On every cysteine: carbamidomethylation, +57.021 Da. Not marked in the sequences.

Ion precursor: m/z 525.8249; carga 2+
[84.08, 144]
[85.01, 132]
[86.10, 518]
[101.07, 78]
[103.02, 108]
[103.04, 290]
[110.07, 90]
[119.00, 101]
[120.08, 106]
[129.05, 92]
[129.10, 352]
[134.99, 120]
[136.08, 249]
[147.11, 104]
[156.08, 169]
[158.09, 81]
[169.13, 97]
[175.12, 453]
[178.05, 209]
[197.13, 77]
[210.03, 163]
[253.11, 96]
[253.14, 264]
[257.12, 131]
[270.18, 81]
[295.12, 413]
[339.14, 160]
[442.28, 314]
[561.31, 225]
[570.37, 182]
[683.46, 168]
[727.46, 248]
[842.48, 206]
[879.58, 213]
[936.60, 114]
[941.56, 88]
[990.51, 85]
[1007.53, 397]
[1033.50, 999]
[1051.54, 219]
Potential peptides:
1. NGPVLKPGLR	99%
Chemical formula: C47H83N15O12
Theoretical neutral mass: 1049.6346 Da
Explained intensity: 26%
Cleavages seen: 6 of 9
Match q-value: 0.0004
Measured neutral mass: 1049.635 Da
Order not shown by the fragments: P3-V4, P7-L9
Matched peaks: 84.08 (K-NH3 immonium); 86.10 (L/I immonium); 158.09 (y1-NH3); 175.12 (y1); 442.28 (y4); 570.37 (y5); 683.46 (y6); 879.58 (y8); 936.60 (y9)

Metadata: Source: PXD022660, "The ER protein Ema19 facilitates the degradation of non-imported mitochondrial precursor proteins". Organisms in this study: Chlamydomonas reinhardtii and Saccharomyces cerevisiae. Sample details: material: cell lysate; medium: full medium with 2% glucose; extract: GFP-Trap co-immunoprecipitation, on-bead tryptic digest. Protease used: trypsin. Instrument = Q Exactive HF. The peak lists were processed by MaxQuant, which moves fragments of known charge to their 1+ m/z.